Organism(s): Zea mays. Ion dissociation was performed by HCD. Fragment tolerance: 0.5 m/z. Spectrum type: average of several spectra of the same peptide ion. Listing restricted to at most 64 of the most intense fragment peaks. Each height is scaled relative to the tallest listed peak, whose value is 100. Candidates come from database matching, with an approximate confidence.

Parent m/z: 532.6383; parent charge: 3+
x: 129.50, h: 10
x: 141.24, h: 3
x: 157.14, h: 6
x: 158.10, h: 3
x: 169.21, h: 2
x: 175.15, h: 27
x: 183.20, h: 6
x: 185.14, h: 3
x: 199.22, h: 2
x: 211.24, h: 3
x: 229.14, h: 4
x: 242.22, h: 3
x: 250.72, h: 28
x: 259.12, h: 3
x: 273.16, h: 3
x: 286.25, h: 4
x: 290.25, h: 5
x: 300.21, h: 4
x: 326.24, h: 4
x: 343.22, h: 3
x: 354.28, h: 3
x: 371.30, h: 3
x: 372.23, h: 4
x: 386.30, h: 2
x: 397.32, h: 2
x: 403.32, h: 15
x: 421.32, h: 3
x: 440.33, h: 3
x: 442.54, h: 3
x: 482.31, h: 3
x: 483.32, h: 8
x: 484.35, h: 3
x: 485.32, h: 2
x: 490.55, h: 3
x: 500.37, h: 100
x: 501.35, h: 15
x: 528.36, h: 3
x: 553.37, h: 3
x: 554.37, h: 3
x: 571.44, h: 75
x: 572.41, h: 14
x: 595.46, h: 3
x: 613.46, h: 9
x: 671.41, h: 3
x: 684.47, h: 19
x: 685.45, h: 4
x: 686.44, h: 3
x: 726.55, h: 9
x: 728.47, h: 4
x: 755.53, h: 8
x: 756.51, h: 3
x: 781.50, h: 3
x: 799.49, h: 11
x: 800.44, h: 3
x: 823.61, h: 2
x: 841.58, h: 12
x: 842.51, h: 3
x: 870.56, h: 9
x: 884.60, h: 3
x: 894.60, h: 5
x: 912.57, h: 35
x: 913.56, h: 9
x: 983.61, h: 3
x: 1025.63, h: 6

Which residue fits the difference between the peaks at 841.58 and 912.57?
Gap 70.99: alanine (A), residue mass 71.04.

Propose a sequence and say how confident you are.
LKEELLDAIAPLDR
Certainty: 99%
Next best: n/a

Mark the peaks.
175.15 y1
242.22 b2
250.72 b4^2 or y4^2
273.16 y2-17
286.25 y5^2
290.25 y2
354.28 b3-17
371.30 b3
386.30 y3-17
403.32 y3
421.32 b7^2
500.37 y4 or b4
553.37 y5-18
554.37 y5-17
571.44 y5
572.41 y5 M+1
595.46 b5-18
613.46 b5 or y11^2
684.47 y6
685.45 y6 M+1
726.55 b6
755.53 y7
756.51 y7 M+1
841.58 b7
842.51 b7 M+1
870.56 y8
894.60 b8-18
912.57 b8
913.56 b8 M+1
983.61 y9
1025.63 b9

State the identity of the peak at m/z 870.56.
m/z 870.56 is labelled y8, which refers to the last 8 residues (DAIAPLDR), charge 1+.

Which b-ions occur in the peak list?
b2, b3, b6, b7, b8 and b9.